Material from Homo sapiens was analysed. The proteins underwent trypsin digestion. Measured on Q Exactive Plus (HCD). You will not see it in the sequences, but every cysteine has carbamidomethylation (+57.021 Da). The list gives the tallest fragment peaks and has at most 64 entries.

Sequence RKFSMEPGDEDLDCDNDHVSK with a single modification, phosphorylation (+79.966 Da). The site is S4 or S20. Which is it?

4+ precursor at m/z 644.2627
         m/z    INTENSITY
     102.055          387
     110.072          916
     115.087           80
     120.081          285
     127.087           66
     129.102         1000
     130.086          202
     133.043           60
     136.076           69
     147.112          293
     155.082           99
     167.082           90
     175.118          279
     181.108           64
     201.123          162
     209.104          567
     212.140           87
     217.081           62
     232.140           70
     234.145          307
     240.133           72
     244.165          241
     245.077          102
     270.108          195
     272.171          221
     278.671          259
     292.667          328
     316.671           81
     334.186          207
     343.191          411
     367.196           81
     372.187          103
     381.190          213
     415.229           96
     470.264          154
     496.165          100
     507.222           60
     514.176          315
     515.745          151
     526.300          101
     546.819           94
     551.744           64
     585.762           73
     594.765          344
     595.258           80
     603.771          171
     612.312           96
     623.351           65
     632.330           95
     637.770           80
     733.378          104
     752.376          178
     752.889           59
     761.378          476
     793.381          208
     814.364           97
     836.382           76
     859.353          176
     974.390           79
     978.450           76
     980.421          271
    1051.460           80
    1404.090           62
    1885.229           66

The modification is placed on S4, which gives RKFS[Phospho]MEPGDEDLDCDNDHVSK. Judged by y2 at 234.145, y4 at 470.264 and b6 at 859.353, the fit is to S4 and not to S20.

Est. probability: 99%
Fragment matches: 147.112 (y1), 234.145 (y2), 470.264 (y4), 814.364 (y7), 974.390 (y8), 859.353 (b6), 507.222 (b8++), 129.102 (y1-H2O), 130.086 (y1-NH3), 632.330 (b5-H3PO4), 316.671 (b5-H3PO4++), 761.378 (b6-H3PO4), 381.190 (b6-H3PO4++), 515.745 (b9-H3PO4++), 637.770 (b11-H3PO4++), 270.108 (int. PGD), 514.176 (int. PGDED), 102.055 (immonium E), 110.072 (immonium H), 120.081 (immonium F), 133.043 (immonium C(cam))